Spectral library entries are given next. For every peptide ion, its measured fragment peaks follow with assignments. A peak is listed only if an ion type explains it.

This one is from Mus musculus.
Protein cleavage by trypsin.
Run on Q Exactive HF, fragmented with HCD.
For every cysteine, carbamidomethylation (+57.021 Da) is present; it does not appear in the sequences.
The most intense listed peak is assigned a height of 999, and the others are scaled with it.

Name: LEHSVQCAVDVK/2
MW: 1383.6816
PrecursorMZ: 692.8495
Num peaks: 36
110.072 999 imm H
129.103 768 y1-18
130.087 445 y1-17
147.113 705 y1
187.108 108 internal SV
197.104 74 internal HS-28
215.103 65 internal VD
215.139 135 a2
225.099 282 internal HS
228.171 80 y2-18
232.076 70 internal CA
246.182 826 y2
249.098 129 internal EH-18
267.109 177 internal EH
324.167 76 internal HSV
331.143 98 internal CAV
361.208 309 y3
362.182 142 b3-18
380.193 283 b3
446.171 116 internal CAVD
449.214 141 b4-18
452.226 74 internal HSVQ
460.277 83 y4
467.225 154 b4
531.314 69 y5
538.298 67 a5
548.284 82 b5-18
566.293 83 b5
571.786 91 y10(2+)
802.376 95 y7-17
819.401 99 y7
854.381 73 b7
918.470 115 y8
925.420 118 b8
1005.506 346 y9
1139.515 131 b10
Probability: 0.99

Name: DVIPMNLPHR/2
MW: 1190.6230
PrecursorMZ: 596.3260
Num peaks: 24
110.072 63 imm H
158.093 40 y1-17
175.119 286 y1
187.108 709 a2
201.106 161 internal PM-28
215.103 367 b2
229.101 74 internal PM
235.119 107 internal PH
295.151 33 y2-17
328.187 23 b3
343.144 187 internal PMN
392.204 159 y3-17
409.231 269 y3
432.730 74 y7(2+)
456.228 41 internal IPMN
522.315 89 y4
619.331 36 y5-17
636.359 277 y5
690.340 28 internal PMNLPH
750.372 24 y6-17
767.399 225 y6
847.427 79 y7-17
864.452 999 y7
977.536 41 y8
Probability: 0.90